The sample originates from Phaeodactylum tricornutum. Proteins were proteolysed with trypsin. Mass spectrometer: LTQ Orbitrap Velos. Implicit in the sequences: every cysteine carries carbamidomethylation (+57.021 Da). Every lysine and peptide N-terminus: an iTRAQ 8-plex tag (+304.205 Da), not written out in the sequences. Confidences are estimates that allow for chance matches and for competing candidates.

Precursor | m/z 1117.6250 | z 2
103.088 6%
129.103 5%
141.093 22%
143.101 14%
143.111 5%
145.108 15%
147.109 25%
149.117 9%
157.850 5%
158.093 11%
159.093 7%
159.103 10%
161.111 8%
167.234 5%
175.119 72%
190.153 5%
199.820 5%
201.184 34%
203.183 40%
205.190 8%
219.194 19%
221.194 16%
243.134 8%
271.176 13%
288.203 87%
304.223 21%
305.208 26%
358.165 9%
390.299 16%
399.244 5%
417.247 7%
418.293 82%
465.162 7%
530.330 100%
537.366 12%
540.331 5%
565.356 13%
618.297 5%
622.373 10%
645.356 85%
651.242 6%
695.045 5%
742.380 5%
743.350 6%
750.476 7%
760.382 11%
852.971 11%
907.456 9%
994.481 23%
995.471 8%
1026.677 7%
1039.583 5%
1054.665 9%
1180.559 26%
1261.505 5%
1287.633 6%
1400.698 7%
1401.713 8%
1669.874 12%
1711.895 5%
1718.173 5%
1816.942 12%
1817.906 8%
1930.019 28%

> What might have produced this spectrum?
LFGKWSFDDIEIR 0.99

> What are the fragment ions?
175.119 -> y1, 288.203 -> y2, 417.247 -> y3, 530.330 -> y4, 645.356 -> y5, 760.382 -> y6, 907.456 -> y7, 994.481 -> y8, 1180.559 -> y9, 1669.874 -> y11, 1816.942 -> y12, 418.293 -> b1, 565.356 -> b2, 852.971 -> b9++, 158.093 -> y1-NH3, 271.176 -> y2-NH3, 742.380 -> y6-H2O, 743.350 -> y6-NH3, 1930.019 -> b11-NH3, 390.299 -> a1, 537.366 -> a2, 243.134 -> int IE, 465.162 -> int SFDD, 159.093 -> immonium W

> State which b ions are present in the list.
b1, b2 and b9.

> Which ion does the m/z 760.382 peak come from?
The peak at m/z 760.382 belongs to y6, i.e. the last 6 residues (DDIEIR), charge 1+.